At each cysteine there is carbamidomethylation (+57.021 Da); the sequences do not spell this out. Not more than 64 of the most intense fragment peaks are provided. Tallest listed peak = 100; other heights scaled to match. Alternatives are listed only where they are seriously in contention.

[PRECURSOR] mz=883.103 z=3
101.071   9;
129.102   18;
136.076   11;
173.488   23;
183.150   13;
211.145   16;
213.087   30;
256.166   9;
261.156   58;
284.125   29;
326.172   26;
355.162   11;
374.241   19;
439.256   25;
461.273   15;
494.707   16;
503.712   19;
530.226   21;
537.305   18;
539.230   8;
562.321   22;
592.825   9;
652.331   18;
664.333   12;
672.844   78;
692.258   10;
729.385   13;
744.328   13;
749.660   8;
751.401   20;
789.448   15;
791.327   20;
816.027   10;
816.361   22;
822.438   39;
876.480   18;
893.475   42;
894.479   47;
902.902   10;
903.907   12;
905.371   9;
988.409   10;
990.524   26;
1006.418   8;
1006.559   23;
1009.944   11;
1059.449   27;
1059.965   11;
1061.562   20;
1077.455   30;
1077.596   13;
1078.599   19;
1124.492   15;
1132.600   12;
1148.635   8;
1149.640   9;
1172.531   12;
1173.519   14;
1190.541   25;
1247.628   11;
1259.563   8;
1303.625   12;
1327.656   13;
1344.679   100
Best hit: N[Deamidated]GDSGM[Oxidation]LVNTALLPDAANSNITSIGGK
Conf.: fairly confident, 90%
Modifications: deamidation on N1 and oxidation on M6; Bond coverage: 17 of 26; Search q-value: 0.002; Measured neutral mass: 2646.287 Da; Stretches of unproven order: N1-L7, N20-I21, G25-K27
Annotation:
  129.10 y1-H2O
  183.15 internal LP-CO
  211.15 internal LP
  213.09 internal PD
  261.16 y3
  284.13 internal PDA
  326.17 internal LPD
  355.16 internal PDAA
  374.24 y4
  439.26 internal LLPD
  461.27 y5
  562.32 y6
  664.33 y14-NH3(2+)
  672.84 y14(2+)
  692.26 b7
  729.39 y15(2+)
  789.45 y8
  791.33 b8
  876.48 y9
  905.37 b9
  988.41 b10-H2O
  990.52 y10
  1006.42 b10
  1059.45 b11-H2O
  1061.56 y11
  1077.46 b11
  1132.60 y12
  1172.53 b12-H2O
  1173.52 b12-NH3
  1190.54 b12
  1247.63 y13
  1303.63 b13
  1327.66 y14-NH3
  1344.68 y14

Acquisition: Peptides were produced with trypsin as the protease. MS2 spectra: HCD, acquired on Orbitrap Fusion.